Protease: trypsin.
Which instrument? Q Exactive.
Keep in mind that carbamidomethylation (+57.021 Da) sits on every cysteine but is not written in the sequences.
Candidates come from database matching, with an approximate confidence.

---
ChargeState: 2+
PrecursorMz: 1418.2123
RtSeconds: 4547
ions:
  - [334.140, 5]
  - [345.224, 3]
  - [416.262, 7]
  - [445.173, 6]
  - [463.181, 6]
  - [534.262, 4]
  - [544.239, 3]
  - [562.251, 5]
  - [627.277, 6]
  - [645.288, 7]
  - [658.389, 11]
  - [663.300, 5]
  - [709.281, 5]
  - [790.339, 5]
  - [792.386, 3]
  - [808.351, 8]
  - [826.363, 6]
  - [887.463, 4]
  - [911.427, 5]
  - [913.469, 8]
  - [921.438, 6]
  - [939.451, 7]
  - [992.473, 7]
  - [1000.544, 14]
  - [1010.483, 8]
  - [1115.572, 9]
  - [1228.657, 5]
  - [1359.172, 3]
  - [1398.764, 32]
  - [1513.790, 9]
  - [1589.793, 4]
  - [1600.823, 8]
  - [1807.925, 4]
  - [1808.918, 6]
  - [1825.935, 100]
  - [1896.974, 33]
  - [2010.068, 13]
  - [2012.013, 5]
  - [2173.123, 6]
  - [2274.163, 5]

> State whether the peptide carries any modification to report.
Yes, it bears deamidation on N13.

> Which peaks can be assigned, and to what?
  345.224 y3
  416.262 y4
  658.389 y6
  887.463 y8
  1000.544 y9
  1115.572 y10
  1228.657 y11
  1398.764 y13
  1513.790 y14
  1600.823 y15
  1825.935 y17
  913.469 y17^2
  1896.974 y18
  2010.068 y19
  2173.123 y20
  2274.163 y21
  334.140 b3
  463.181 b4
  562.251 b5
  663.300 b6
  826.363 b7
  939.451 b8
  1010.483 b9
  1807.925 y17-18
  1808.918 y17-17
  445.173 b4-18
  544.239 b5-18
  645.288 b6-18
  808.351 b7-18
  921.438 b8-18
  992.473 b9-18
  534.262 a5

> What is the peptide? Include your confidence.
EGFEVTYLAPQSN[+0.9840]GLIDLNDLEAAVR
Match probability: 0.99
Not ruled out: nothing close

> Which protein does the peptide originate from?
Cysteine desulfurase IscS (iscS, Q7N224), residues 117 to 142.

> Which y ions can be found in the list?
y3, y4, y6, y8, y9, y10, y11, y13, y14, y15, y17, y18, y19, y20 and y21.

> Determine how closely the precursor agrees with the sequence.
Computed m/z 1418.2060, giving +4.5 ppm error.